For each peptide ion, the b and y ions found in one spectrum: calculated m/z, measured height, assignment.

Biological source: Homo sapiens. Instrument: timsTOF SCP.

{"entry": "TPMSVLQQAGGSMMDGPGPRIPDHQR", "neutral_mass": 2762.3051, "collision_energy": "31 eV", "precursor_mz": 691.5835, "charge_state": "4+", "mass_to_charge": [939.939,847.398,615.329,440.236,417.180,586.818,904.420,875.909,803.883,885.450,629.333,757.391,738.362,516.249,1003.968,1344.677,956.487,652.316,1288.602,1157.562,672.842], "int": [100,64,63,61,57,49,49,43,40,38,37,37,36,30,28,26,25,21,16,16,8], "label": ["y18(2+)","y15(2+)","y11(2+)","y3","b4","y10(2+)","y17(2+)","y16(2+)","y14(2+)","b8","b6","b7","y13(2+)","b5","y19(2+)","y12","b9","y5","b13","b12","y12(2+)"]}

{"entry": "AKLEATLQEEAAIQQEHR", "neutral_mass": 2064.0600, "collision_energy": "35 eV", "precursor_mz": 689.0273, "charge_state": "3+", "mass_to_charge": [441.233,697.338,628.330,364.221,541.273,605.794,476.752,669.823,876.929,855.493,313.223,877.452,726.365,592.812,349.172,441.220,881.459,405.714,569.279,557.293,614.351,776.889,933.471,810.422,812.408,513.303,428.250,1255.653,442.266,312.178,945.981,727.435,1184.616,1113.579,492.772,952.496,1081.538,1210.581,1368.737,984.536], "int": [100,98,58,56,52,52,52,52,47,47,44,44,42,42,39,39,39,38,38,36,35,35,33,32,31,31,29,29,28,27,27,27,24,23,23,17,15,14,12,11], "label": ["y7(2+)","y5","b12(2+)","b7(2+)","y9(2+)","y10(2+)","y8(2+)","y11(2+)","y15(2+)","b8","b3","b16(2+)","y12(2+)","b11(2+)","y5(2+)","y3","y7","y6(2+)","y4","b10(2+)","b6","y13(2+)","y16(2+)","y6","y14(2+)","b5","b8(2+)","b12","b4","y2","b17(2+)","b7","b11","b10","b9(2+)","y8","y9","y10","b13","b9"]}

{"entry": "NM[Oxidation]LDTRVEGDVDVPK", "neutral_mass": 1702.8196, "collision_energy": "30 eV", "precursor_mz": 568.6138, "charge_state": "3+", "mass_to_charge": [262.086,607.822,458.261,429.714,557.329,729.378,343.234,490.197,795.396,665.336,721.878], "int": [100,99,90,82,66,53,49,46,27,25,24], "label": ["b2","y11(2+)","y4","y8(2+)","y5","y7","y3","b4","y14(2+)","y12(2+)","y13(2+)"]}

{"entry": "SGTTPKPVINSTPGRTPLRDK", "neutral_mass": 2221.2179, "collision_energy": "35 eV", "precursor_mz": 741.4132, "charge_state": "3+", "mass_to_charge": [938.542,825.968,614.344,729.425,890.015,418.241,777.442], "int": [100,94,76,66,64,54,44], "label": ["y17(2+)","y15(2+)","y11(2+)","y6","y16(2+)","y3","y14(2+)"]}